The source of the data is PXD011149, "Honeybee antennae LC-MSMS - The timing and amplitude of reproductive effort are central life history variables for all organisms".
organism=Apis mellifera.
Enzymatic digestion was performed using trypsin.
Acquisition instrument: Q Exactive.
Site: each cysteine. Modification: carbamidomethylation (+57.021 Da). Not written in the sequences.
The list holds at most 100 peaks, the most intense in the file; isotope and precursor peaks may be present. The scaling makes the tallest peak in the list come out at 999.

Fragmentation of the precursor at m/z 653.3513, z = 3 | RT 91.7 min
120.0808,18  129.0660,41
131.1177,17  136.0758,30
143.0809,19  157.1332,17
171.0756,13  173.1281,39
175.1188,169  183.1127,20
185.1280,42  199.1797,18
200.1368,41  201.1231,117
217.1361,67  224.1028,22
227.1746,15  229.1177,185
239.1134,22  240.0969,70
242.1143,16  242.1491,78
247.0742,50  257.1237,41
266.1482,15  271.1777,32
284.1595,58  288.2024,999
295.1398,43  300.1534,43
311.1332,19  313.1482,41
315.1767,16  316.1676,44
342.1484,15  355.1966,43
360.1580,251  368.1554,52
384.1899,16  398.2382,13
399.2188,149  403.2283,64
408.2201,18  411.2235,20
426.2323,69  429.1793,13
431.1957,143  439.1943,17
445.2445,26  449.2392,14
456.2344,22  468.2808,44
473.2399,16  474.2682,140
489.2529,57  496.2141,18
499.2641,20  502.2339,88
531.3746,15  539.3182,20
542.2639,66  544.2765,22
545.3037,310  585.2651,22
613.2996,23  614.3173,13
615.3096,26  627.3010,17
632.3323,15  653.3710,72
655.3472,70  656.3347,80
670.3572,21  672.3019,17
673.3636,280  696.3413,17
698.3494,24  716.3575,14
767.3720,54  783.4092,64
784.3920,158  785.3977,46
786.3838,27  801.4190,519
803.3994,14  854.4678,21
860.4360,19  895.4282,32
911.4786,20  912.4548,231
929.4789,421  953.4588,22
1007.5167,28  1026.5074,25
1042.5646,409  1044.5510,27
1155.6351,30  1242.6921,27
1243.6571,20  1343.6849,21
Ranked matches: {"IDMLAATSILQQQAADIR": "99%"}
Modified residues: none
Molecular formula: C83H144N24O28S
Theoretical neutral mass: 1957.0303 Da
Matched intensity: 74%
Bonds covered: 16 of 17
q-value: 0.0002
Protein: V-type proton ATPase subunit H isoform X1 (409055, A0A7M7GF80)
Organism: Apis mellifera
Matched peaks: 288.2024 is y2+, 801.4190 is y7+, 929.4789 is y8+, 1042.5646 is y9+, 545.3037 is y5+, 673.3636 is y6+, 360.1580 is b3+, 912.4548 is y8-NH3+, 229.1177 is b2+, 175.1188 is y1+, 784.3920 is y7-NH3+, 431.1957 is internal DMLA, 474.2682 is y4+, 201.1231 is a2+, 656.3347 is y6-NH3+, 242.1491 is internal LQ, 655.3472 is y6-H2O+, 403.2283 is y3+, 783.4092 is y7-H2O+, 247.0742 is internal DM, 785.3977 is y7-NH3+ isotope, 316.1676 is internal MLA, 300.1534 is internal ADI, 185.1280 is internal LA, 257.1237 is internal QQ, 271.1777 is y2-NH3+, 1155.6351 is y10+, 1242.6921 is y11+, 445.2445 is a4+, 615.3096 is b6+, 698.3494 is b7-H2O+, 544.2765 is b5+, 456.2344 is y8-H2O++, 911.4786 is y8-H2O+, 143.0809 is internal AA, 199.1797 is internal IL-CO, 157.1332 is internal LA-CO, 473.2399 is b4+, 227.1746 is internal IL, 342.1484 is b3-H2O+, 803.3994 is b8+, 716.3575 is b7+